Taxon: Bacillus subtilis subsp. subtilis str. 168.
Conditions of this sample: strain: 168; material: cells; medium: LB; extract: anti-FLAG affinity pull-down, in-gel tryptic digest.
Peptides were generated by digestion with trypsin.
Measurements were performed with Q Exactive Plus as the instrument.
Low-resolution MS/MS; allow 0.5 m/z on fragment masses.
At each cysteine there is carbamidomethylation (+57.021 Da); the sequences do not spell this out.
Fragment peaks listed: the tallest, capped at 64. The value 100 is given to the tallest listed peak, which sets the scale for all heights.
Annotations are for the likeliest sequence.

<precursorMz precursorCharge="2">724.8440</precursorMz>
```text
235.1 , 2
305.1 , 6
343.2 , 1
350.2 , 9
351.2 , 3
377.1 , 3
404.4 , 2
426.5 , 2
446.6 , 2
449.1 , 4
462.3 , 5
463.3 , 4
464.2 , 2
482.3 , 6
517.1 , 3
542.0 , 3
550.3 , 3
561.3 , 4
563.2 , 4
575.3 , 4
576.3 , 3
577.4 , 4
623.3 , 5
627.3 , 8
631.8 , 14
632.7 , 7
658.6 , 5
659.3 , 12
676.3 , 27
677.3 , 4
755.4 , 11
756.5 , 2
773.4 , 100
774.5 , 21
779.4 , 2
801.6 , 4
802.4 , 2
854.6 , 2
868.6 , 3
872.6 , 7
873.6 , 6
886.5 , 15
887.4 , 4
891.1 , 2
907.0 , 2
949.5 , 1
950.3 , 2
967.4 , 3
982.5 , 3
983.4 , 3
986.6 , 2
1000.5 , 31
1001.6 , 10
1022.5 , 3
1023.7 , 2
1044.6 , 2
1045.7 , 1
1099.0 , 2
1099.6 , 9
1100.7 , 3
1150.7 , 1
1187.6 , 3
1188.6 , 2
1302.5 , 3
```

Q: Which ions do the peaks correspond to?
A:
m/z 482.3: y4
m/z 773.4: y7 +PGH
m/z 886.5: y8 +I
m/z 1000.5: y9 +N
m/z 1099.6: y10 +V
m/z 550.3: y10 2+
m/z 631.8: y11 2+ +Y
m/z 350.2: b3 +DAY
m/z 449.1: b4 +V
m/z 563.2: b5 +N
m/z 967.4: b9
m/z 1187.6: b11 +GY
m/z 1302.5: b12 +D
m/z 982.5: y9-H2O
m/z 983.4: y9-NH3
m/z 949.5: b9-H2O
m/z 659.3: b6-NH3 or y6-NH3
m/z 676.3: y6 or b6
m/z 755.4: b7-H2O or y7-H2O
m/z 351.2: b3 13C
m/z 774.5: y7 13C
m/z 887.4: y8 13C
m/z 1001.6: y9 13C
m/z 1100.7: y10 13C
m/z 1188.6: b11 13C

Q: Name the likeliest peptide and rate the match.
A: DAYVNIPGHGYDK
P(correct): 99%

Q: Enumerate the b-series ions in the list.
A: b3, b4, b5, b9, b11 and b12.